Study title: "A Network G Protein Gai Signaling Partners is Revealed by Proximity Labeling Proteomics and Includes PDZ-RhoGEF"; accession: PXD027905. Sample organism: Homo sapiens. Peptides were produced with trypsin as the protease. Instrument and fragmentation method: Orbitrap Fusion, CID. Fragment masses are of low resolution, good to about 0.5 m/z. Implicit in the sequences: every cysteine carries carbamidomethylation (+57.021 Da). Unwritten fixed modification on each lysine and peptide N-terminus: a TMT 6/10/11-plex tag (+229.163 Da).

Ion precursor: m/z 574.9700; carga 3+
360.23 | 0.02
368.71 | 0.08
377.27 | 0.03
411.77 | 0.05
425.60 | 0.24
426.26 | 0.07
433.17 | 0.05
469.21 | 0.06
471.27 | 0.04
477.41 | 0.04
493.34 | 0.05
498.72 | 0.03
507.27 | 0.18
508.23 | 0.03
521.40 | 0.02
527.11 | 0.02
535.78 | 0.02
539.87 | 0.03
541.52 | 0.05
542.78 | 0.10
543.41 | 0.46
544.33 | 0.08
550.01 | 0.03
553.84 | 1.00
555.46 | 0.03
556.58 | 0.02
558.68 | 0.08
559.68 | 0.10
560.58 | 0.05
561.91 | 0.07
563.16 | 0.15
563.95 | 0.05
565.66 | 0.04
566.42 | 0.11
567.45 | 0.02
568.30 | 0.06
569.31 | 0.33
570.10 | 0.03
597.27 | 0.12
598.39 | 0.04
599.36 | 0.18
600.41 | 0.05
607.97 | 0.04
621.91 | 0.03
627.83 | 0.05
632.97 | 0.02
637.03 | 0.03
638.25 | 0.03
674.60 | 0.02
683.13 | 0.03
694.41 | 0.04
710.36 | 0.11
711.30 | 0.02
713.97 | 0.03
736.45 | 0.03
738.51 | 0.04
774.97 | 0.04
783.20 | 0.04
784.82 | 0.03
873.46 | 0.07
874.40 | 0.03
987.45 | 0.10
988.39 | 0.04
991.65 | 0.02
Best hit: QLQHNYIQMYR
Conf.: 0.99
Modifications: only the fixed ones
Chemical formula: C74[13C]4H120N21[15N]O20S
Calculated monoisotopic mass: 1721.8874 Da
Precursor mass error: +0.4 ppm
Matched intensity: 37%
Bond coverage: 7 of 10
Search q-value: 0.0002
From protein: Leucine zipper putative tumor suppressor 2 (LZTS2, Q9BRK4)
Protein's organism: Homo sapiens
Observed mass: 1721.888 Da
Ions assigned:
- b4(2+), 368.71
- b5(2+), 425.60
- y3, 469.21
- b2, 471.27
- b6(2+), 507.27
- y8(2+), 563.16
- parent-H2O(3+), 569.31
- y4, 597.27
- y4 13C, 598.39
- b3, 599.36
- b3 13C, 600.41
- b8(2+), 627.83
- y5, 710.36
- y5 13C, 711.30
- b4, 736.45
- y6, 873.46
- y6 13C, 874.40
- y7, 987.45
- y7 13C, 988.39